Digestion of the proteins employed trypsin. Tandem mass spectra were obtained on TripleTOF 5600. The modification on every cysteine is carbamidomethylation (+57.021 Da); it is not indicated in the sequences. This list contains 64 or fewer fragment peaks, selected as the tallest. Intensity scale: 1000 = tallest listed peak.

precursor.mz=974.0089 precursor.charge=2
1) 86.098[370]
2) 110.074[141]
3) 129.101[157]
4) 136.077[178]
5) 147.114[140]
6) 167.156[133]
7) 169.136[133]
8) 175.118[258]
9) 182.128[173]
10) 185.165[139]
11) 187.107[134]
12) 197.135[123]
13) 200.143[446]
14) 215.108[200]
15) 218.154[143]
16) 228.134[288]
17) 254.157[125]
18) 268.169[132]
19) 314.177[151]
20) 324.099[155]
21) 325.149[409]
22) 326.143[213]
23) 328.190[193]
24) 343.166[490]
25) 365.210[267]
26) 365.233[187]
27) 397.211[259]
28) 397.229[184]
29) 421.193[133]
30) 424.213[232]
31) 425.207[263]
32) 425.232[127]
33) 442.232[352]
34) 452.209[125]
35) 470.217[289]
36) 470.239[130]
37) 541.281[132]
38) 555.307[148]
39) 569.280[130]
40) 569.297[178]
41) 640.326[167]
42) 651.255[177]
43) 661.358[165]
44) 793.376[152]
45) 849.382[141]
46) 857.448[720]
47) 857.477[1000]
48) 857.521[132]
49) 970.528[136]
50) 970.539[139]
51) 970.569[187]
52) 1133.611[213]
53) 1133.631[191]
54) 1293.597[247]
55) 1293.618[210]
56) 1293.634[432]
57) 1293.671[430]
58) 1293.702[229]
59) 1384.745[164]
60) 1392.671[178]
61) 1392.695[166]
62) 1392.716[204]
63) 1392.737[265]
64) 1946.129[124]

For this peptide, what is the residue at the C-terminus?
Lysine, i.e. K.

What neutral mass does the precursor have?
1946.003 Da, i.e. (m/z − 1.00728) × 2.

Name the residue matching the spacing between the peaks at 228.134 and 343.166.
With a residue mass of 115.027, aspartate (D) matches the gap of 115.032.

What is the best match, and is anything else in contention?
- QVDVLVCYLPVGSEVAAK, probability 0.99

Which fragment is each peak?
86.098 is L/I immonium | 136.077 is Y immonium | 147.114 is y1+ | 200.143 is a2+ | 218.154 is y2+ | 228.134 is b2+ | 325.149 is b3-H2O+ | 328.190 is DVL internal | 343.166 is b3+ | 424.213 is b4-H2O+ | 425.207 is b4-NH3+ | 442.232 is b4+ | 555.307 is b5+ | 569.297 is PVGSEV internal | 661.358 is y7+ | 857.477 is y9+ | 970.569 is y10+ | 1133.611 is y11+ | 1293.634 is y12+ | 1392.716 is y13+